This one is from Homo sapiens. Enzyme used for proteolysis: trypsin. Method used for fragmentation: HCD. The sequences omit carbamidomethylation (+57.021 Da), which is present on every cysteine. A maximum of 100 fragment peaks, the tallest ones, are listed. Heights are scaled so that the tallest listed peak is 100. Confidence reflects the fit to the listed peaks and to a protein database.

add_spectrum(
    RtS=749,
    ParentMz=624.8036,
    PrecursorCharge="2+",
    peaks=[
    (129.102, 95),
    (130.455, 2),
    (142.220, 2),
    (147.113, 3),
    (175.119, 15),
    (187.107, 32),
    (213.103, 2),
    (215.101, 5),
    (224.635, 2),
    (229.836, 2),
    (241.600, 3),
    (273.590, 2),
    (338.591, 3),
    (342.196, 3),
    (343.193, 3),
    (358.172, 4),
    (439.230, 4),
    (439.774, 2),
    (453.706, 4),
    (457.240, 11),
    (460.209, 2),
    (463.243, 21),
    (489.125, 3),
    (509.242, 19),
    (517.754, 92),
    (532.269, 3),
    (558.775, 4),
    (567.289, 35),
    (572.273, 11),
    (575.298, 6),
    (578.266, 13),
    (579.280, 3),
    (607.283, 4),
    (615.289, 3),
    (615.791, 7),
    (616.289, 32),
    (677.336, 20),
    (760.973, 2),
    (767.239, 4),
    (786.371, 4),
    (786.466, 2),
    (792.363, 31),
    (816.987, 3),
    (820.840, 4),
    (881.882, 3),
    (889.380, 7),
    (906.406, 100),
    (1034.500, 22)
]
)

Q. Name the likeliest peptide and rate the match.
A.
* DVKNDVN(+0.98)CKR (99%)

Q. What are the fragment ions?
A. 175.119 (y1) | 463.243 (y3) | 578.266 (y4) | 677.336 (y5) | 792.363 (y6) | 906.406 (y7) | 453.706 (y7^2) | 1034.500 (y8) | 517.754 (y8^2) | 567.289 (y9^2) | 215.101 (b2) | 343.193 (b3) | 457.240 (b4) | 889.380 (y7-NH3) | 509.242 (y8-NH3^2) | 558.775 (y9-NH3^2) | 439.230 (b4-H2O) | 187.107 (a2) | 615.791 (precursor-H2O^2) | 616.289 (precursor-NH3^2) | 358.172 (int. KND)

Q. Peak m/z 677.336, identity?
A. The peak at m/z 677.336 is the ion y5, which here means the last 5 residues (VNCKR), charge 1+.

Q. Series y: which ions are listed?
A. y1, y3, y4, y5, y6, y7, y8 and y9.